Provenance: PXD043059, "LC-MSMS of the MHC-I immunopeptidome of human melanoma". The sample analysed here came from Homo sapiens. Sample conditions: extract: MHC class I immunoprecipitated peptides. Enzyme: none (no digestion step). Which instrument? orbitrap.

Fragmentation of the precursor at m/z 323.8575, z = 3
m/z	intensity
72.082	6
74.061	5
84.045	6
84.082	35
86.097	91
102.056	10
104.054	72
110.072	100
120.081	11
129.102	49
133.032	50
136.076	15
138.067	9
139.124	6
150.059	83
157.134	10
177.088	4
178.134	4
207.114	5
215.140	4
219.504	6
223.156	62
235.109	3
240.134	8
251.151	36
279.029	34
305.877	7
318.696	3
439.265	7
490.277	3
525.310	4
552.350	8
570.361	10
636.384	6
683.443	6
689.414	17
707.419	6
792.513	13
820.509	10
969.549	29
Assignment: HIKEKALM
Posterior probability: 99%
Mods: none
Mass error: +3.0 ppm
Intensity explained: 65%
Protein: Armadillo repeat-containing X-linked protein 2 (ARMCX2, Q7L311)
Position in protein: 443-450
Organism: Homo sapiens
Order not shown by the fragments: H1-I2, K3-K5
Peaks accounted for: 84.045 imm E-H2O | 84.082 imm K-NH3 | 86.097 imm L/I | 102.056 imm E | 104.054 imm M | 110.072 imm H | 150.059 y1 | 223.156 a2 | 251.151 b2 | 318.696 b5++ | 490.277 b4-H2O | 636.384 b5 | 689.414 b6-H2O | 707.419 b6 | 792.513 a7 | 820.509 b7